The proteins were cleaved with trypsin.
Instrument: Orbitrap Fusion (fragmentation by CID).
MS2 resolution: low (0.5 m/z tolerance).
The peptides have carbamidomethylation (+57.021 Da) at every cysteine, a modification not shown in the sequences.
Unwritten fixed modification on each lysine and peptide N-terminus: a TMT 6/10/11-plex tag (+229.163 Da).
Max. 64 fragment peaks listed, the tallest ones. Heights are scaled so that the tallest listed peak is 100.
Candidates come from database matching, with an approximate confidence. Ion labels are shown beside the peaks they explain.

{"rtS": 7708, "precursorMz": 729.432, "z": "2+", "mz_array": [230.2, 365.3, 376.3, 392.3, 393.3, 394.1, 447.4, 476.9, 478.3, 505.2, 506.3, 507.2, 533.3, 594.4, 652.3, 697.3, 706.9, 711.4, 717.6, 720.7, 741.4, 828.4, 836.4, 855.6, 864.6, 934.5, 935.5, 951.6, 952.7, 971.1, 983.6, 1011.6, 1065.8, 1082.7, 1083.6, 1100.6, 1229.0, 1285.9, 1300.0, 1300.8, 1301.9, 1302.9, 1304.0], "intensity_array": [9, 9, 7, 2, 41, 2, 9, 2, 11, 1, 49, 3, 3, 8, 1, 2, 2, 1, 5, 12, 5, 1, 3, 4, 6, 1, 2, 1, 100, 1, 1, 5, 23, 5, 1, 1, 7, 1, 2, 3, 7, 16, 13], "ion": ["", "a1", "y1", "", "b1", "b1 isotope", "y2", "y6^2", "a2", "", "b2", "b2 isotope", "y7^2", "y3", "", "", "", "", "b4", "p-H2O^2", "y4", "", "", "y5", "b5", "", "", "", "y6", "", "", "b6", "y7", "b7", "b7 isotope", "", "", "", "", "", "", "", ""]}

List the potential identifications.
YLPNFFAK
Confidence: confident
Alternatives: -

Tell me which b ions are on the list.
b1, b2, b4, b5, b6 and b7.

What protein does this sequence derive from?
tRNA (guanine-N(7)-)-methyltransferase (PAPYR_2812, A0ABQ8UP76), residues 188 to 195.

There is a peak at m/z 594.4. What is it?
The signal at m/z 594.4 corresponds to y3, namely the last 3 residues (FAK), charge 1+.

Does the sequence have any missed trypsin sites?
Count: 0.